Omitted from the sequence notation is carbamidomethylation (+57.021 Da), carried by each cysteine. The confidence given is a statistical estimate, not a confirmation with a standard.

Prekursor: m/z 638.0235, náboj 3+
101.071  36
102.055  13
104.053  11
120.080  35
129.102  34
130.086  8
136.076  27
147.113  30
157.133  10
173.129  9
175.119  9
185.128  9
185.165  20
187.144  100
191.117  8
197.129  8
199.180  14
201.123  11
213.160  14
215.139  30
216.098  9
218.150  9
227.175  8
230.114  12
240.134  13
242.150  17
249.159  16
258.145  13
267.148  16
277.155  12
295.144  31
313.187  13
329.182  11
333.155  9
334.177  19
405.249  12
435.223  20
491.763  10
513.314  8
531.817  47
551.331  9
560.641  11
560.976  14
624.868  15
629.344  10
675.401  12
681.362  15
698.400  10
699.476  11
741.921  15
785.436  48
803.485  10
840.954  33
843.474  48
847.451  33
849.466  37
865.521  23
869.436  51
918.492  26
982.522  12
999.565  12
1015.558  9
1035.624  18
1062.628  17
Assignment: TLQSSFFANLKGSVLTAK (confidence 0.99)
PTMs: none
Calculated monoisotopic mass: 1911.0466 Da
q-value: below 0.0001
Measured neutral mass: 1911.049 Da
Residues the ladder does not order: T1-L2, A8-L10, G12-T16
Fragment annotation:
101.071  36 imm Q
102.055  13 unassigned
104.053  11 unassigned
120.080  35 imm F
129.102  34 y1-H2O
130.086  8 y1-NH3
136.076  27 unassigned
147.113  30 y1
157.133  10 unassigned
173.129  9 unassigned
175.119  9 unassigned
185.128  9 unassigned
185.165  20 unassigned
187.144  100 a2
191.117  8 unassigned
197.129  8 b2-H2O
199.180  14 unassigned
201.123  11 y2-NH3
213.160  14 unassigned
215.139  30 b2
216.098  9 unassigned
218.150  9 y2
227.175  8 unassigned
230.114  12 unassigned
240.134  13 unassigned
242.150  17 unassigned
249.159  16 unassigned
258.145  13 unassigned
267.148  16 unassigned
277.155  12 unassigned
295.144  31 unassigned
313.187  13 unassigned
329.182  11 int. LQS
333.155  9 int. FAN
334.177  19 unassigned
405.249  12 unassigned
435.223  20 unassigned
491.763  10 unassigned
513.314  8 unassigned
531.817  47 unassigned
551.331  9 y11++
560.641  11 unassigned
560.976  14 unassigned
624.868  15 y12++
629.344  10 unassigned
675.401  12 y7
681.362  15 unassigned
698.400  10 y13++
699.476  11 unassigned
741.921  15 y14++
785.436  48 y15++
803.485  10 y8
840.954  33 y16-NH3++
843.474  48 unassigned
847.451  33 unassigned
849.466  37 y16++
865.521  23 unassigned
869.436  51 unassigned
918.492  26 unassigned
982.522  12 unassigned
999.565  12 unassigned
1015.558  9 unassigned
1035.624  18 unassigned
1062.628  17 unassigned

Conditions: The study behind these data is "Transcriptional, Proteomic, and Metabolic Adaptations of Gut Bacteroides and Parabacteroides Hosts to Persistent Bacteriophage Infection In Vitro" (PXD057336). Peptides were generated by digestion with trypsin. Spectra were acquired by HCD fragmentation; the instrument was Orbitrap Exploris 480.